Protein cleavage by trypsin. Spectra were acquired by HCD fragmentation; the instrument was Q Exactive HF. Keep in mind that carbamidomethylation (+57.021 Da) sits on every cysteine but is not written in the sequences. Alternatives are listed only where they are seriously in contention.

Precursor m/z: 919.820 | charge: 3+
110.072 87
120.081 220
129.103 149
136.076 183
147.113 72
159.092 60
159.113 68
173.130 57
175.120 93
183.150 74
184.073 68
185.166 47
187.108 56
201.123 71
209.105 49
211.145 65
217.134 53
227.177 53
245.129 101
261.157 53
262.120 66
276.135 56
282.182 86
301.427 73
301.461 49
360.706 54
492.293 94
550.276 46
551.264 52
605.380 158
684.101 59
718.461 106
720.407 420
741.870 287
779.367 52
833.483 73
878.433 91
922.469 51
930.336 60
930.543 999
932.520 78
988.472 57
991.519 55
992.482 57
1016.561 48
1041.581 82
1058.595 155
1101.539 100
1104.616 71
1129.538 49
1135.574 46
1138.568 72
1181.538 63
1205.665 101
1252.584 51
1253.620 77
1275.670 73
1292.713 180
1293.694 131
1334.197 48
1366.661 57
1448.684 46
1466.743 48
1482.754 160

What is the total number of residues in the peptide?
Number of residues: 25.

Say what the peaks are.
110.072  immonium H
120.081  immonium F
136.076  immonium Y
159.113  internal VS-28
175.120  y1
183.150  internal PI-28
187.108  internal VS
209.105  b2
211.145  internal PI
227.177  internal IL
276.135  internal FQ
282.182  internal IPA
360.706  y6^2
492.293  b5
605.380  b6
718.461  b7
720.407  y6
833.483  y7
930.543  y8
1016.561  b10-17
1041.581  y9-17
1058.595  y9
1104.616  b11
1205.665  y10
1275.670  y11-17
1292.713  y11
1366.661  b13

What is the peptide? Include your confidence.
1. AHGILLLNSNAM[+15.9949]DVSFQPIPALTYR [99%]

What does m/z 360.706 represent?
The peak at m/z 360.706 is assigned to y6^2, which represents the last 6 residues (PALTYR), charge 2+.

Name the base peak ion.
m/z: 930.543 | Ion: y8 | Description: the last 8 residues (PIPALTYR), charge 1+

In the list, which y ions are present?
y1, y6, y7, y8, y9, y10 and y11.